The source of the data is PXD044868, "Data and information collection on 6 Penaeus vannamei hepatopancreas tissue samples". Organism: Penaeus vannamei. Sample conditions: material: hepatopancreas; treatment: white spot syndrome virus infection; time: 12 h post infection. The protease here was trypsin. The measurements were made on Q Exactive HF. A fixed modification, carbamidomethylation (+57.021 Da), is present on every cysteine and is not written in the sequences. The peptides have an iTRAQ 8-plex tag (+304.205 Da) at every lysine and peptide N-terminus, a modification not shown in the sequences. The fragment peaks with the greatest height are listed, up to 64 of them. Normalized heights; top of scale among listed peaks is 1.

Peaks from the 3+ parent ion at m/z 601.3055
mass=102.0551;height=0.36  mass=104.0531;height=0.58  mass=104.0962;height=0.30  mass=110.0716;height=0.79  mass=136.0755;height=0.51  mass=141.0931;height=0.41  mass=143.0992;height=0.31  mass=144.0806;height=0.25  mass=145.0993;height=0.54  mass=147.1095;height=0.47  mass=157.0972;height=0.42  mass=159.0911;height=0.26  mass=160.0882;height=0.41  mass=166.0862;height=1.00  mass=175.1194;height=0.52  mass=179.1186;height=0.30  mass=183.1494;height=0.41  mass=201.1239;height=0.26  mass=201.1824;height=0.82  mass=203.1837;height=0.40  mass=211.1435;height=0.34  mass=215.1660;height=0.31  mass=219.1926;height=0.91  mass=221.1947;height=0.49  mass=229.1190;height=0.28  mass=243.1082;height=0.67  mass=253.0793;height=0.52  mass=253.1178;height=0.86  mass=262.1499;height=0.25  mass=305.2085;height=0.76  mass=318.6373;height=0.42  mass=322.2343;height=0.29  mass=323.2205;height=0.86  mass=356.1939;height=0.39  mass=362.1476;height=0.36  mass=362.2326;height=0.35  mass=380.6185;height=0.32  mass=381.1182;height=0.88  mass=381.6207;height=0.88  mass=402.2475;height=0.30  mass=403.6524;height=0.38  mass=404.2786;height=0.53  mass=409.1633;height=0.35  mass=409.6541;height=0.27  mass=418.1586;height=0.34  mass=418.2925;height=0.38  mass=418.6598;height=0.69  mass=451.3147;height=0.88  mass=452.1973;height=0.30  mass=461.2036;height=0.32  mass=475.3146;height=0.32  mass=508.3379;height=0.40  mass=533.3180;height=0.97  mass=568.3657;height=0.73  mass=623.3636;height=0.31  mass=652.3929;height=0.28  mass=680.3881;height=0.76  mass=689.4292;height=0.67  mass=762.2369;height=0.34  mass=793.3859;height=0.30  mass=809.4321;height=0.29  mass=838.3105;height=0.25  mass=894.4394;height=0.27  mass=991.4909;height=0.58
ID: VEFMPTFEDQVR
Confidence: 99%
PTMs: only the fixed ones; Molecular formula: C74[13C]7H124N19[15N]O24S; Theoretical neutral mass: 1800.9023 Da; Precursor error: -4.2 ppm; Explained intensity: 18%; Bonds covered: 8 of 11; Protein match: Fasciclin-2 (C7M84_001105, A0A3R7QIP8)
Assignments: 102.0551 (E immonium) | 104.0531 (M immonium) | 175.1194 (y1+) | 402.2475 (y3+) | 404.2786 (b1+) | 533.3180 (b2+) | 652.3929 (a3+) | 680.3881 (b3+) | 793.3859 (y6+) | 894.4394 (y7+) | 991.4909 (y8+)